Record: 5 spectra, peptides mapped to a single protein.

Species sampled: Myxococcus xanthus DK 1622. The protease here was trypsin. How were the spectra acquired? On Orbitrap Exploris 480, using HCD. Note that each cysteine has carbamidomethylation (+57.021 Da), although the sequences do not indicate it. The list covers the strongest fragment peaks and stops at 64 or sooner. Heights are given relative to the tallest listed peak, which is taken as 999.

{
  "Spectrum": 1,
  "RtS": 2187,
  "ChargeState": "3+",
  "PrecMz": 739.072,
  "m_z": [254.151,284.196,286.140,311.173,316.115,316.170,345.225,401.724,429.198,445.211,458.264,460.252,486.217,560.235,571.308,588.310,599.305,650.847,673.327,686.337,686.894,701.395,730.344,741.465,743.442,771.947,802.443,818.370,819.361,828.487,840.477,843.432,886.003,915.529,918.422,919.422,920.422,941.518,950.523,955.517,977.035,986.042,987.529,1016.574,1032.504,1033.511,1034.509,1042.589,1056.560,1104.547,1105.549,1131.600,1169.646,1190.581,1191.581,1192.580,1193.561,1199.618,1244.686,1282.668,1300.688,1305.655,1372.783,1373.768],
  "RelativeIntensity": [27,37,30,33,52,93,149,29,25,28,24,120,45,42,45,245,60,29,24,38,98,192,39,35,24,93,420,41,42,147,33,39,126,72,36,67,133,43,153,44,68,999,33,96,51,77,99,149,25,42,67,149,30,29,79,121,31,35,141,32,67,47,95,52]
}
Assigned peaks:
y3	345.225
y4	460.252
y5	588.310
y6	701.395
y7	802.443
y7^2	401.724
y8	915.529
y8^2	458.264
y9	1016.574
y10	1131.600
y11	1244.686
y12	1372.783
y12^2	686.894
y13^2	743.442
y14^2	771.947
y15^2	828.487
y16^2	886.003
y17^2	950.523
y18^2	986.042
y19^2	1042.589
b3	316.170
b4	445.211
b5	560.235
b6	673.327
b7	730.344
b8	843.432
b12	1300.688
b12^2	650.847
y17-H2O^2	941.518
y18-H2O^2	977.035
b12-H2O	1282.668
int. LGI	284.196
int. DLG	286.140
int. AED	316.115
int. IAED	429.198
Top hit: MIAEDLGIKLDTITLQDLGR
Conf.: very strong

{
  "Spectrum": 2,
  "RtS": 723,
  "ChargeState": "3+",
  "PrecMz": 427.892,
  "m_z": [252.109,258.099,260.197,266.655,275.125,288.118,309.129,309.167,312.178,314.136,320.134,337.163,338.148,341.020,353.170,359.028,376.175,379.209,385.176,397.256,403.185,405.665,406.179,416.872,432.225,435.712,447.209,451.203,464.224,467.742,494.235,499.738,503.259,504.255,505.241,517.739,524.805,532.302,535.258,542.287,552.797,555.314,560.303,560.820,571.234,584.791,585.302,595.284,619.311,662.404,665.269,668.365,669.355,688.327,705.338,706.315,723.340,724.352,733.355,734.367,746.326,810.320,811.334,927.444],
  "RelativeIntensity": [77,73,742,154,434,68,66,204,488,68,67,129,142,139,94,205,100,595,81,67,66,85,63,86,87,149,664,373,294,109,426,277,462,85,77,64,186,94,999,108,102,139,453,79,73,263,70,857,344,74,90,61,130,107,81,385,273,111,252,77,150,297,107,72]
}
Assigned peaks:
y2	260.197
y5	619.311
y6	733.355
y7^2	435.712
y8	927.444
y8^2	464.224
y9^2	499.738
y10^2	535.258
y11^2	584.791
y4-H2O	504.255
y4-NH3	505.241
y5-CH4SO	555.314
y6-CH4SO	669.355
y8-CH4SO^2	432.225
y9-CH4SO^2	467.742
y10-CH4SO^2	503.259
y11-CH4SO^2	552.797
int. GHN	309.129
int. AAGH	337.163
Top hit: LVAAGHNPM(+15.99)DIK
Conf.: very strong

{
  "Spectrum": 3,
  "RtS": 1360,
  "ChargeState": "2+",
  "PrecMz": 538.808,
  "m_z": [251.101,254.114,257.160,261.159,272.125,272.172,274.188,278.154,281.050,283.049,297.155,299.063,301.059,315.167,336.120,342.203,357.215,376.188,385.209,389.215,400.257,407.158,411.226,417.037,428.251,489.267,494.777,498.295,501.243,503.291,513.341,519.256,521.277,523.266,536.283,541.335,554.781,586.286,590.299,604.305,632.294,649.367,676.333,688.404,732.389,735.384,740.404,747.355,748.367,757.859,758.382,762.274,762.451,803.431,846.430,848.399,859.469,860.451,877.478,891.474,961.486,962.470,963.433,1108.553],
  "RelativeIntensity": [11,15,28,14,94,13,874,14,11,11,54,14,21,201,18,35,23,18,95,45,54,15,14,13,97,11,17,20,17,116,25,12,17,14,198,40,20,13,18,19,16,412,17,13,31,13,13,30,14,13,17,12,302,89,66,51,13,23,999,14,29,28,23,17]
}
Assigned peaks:
y2	274.188
y3	389.215
y4	536.283
y5	649.367
y6	762.451
y7	877.478
y8^2	503.291
b3	315.167
b4	428.251
b5	541.335
b6	688.404
b7	803.431
y2-NH3	257.160
y4-NH3	519.256
y7-H2O	859.469
y7-NH3	860.451
y8-NH3^2	494.777
b3-H2O	297.155
b4-NH3	411.226
a4	400.257
a5	513.341
int. LF	261.159
int. DIL	342.203
int. KDI	357.215
int. LFD	376.188
int. DILF	489.267
Top hit: AKDILFDVR
Conf.: very strong
Probable co-eluting peptide: VGDYAFLTSHAYNR, 3+, precursor 538.59. Ions: b3 272.125, y4 523.266, y6 747.355, y7 848.399, y8 961.486, y9 1108.553

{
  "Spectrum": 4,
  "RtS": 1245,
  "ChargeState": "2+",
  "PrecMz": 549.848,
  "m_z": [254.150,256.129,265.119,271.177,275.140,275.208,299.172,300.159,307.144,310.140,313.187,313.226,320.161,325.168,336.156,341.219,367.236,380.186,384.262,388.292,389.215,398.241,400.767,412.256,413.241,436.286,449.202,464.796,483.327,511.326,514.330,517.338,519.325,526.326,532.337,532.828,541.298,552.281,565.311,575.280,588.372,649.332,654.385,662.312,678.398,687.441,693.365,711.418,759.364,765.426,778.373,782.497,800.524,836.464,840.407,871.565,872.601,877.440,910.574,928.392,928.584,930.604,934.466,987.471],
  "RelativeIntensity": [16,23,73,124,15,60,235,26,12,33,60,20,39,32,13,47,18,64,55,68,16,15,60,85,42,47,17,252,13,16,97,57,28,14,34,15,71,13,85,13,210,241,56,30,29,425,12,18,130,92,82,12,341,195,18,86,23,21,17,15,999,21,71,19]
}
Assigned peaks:
y2	275.208
y3	388.292
y4	517.338
y5	588.372
y6	687.441
y7	800.524
y7^2	400.767
y8	871.565
y8^2	436.286
y9	928.584
y9^2	464.796
y10^2	514.330
b4	299.172
b5	412.256
b6	511.326
y9-H2O	910.574
a4	271.177
a5	384.262
a6	483.327
int. VGAI	341.219
int. IVAE	413.241
Top hit: AVGAIVAELKK
Conf.: very strong
Probable co-eluting peptide: TYASLGAVYR, 2+, precursor 550.79. Ions: b2 265.119, b3 336.156, y5 565.311, y6 678.398, y7 765.426, y8 836.464

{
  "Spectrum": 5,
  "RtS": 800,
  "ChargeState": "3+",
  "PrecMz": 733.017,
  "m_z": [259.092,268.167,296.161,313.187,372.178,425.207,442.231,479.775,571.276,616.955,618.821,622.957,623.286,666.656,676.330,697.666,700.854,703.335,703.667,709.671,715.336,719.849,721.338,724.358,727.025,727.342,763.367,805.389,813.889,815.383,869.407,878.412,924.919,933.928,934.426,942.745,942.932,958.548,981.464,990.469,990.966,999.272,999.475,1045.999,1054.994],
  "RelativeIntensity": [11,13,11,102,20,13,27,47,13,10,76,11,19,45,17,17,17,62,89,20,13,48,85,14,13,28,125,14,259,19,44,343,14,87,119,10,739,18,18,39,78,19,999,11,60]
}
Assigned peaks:
y7	958.548
y7^2	479.775
y9^2	618.821
y10^2	676.330
y11^2	719.849
y12^2	763.367
y13^2	813.889
y14^2	878.412
y15^2	942.932
y16^2	999.475
y16^3	666.656
b3	313.187
b4	442.231
b5	571.276
y14-H2O^2	869.407
y15-H2O^2	933.928
y15-NH3^2	934.426
y16-H2O^2	990.469
y16-NH3^2	990.966
y17-NH3^2	1054.994
b3-NH3	296.161
b4-NH3	425.207
prec-NH3^3	727.342
int. EE	259.092
int. IEE	372.178
Top hit: AQIEETSSDYDREKLQER
Conf.: very strong

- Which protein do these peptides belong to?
  Chaperonin GroEL 2 (groEL2, Q1D2S1).

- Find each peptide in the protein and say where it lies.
  AKDILFDVR (2-10), LVAAGHNPMDIK (105-116), AVGAIVAELKK (122-132), MIAEDLGIKLDTITLQDLGR (299-318), AQIEETSSDYDREKLQER (350-367).

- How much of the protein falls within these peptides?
  Covered residues: 70/549 (13%).